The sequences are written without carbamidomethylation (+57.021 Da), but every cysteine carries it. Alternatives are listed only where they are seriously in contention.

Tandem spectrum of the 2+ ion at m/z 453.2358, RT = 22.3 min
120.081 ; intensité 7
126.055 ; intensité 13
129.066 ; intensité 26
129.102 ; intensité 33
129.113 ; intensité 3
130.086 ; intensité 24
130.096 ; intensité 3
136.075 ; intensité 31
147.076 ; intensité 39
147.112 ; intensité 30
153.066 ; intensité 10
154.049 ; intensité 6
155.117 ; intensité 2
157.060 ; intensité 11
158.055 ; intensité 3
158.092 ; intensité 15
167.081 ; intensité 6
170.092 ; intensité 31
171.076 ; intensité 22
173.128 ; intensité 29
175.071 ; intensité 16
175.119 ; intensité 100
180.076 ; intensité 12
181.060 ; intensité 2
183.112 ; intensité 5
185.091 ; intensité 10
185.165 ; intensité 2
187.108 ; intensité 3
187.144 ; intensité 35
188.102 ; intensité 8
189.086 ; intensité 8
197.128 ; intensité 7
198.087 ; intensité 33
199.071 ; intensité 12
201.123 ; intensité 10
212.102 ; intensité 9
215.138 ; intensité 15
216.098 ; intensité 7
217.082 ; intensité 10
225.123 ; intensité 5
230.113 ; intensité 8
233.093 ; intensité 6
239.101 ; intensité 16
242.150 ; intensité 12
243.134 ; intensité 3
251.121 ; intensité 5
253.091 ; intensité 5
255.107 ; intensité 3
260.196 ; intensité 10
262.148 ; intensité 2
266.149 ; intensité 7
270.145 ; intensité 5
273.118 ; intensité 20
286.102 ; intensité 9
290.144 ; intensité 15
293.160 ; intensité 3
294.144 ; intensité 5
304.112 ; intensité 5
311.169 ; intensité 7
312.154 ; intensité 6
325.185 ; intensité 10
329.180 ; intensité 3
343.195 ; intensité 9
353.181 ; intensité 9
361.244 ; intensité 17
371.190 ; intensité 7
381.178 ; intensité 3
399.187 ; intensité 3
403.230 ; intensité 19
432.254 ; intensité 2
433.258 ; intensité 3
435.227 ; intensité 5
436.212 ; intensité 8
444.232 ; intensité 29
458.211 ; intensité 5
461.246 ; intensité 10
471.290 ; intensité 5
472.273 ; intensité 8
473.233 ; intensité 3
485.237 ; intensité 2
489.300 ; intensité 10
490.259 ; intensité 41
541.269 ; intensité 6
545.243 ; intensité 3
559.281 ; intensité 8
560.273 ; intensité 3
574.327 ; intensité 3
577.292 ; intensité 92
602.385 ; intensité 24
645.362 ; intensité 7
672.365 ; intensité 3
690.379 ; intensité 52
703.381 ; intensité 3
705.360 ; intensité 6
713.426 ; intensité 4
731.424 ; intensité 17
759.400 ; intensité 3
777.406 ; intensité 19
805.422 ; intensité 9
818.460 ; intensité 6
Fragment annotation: imm(R) = 129.11, y1-NH3+ = 158.09, y1+ = 175.12, a2+ = 188.10, b2-H2O+ = 198.09, b2-NH3+ = 199.07, b2+ = 216.10, y2-NH3+ = 273.12, y2+ = 290.14, b3-H2O+ = 311.17, b3-NH3+ = 312.15, b3+ = 329.18, b4-NH3+ = 399.19, y3+ = 403.23, parent-H2O++ = 444.23, y4-NH3+ = 473.23, b5-H2O+ = 485.24, y4+ = 490.26, y5-H2O+ = 559.28, y5-NH3+ = 560.27, y5+ = 577.29, y6-H2O+ = 672.37, y6+ = 690.38, y7-H2O+ = 759.40, y7+ = 777.41
Possible sequences:
1) QSLSSIDR - 99%
Modified residues: none | Elemental formula: C36H64N12O15 | Error: -4.8 ppm | Bond coverage: 7 of 7 | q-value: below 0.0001 | Protein: Brefeldin A-inhibited guanine nucleotide-exchange protein 2 (Arfgef2, A2A5R2) | Protein positions: 1517-1524 | Residues whose order the peaks leave open: none

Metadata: The sample originates from Mus musculus. Sample details: material: male germ cells; fraction: fraction 1. Protein cleavage by trypsin. Acquisition: HCD on Q Exactive HF.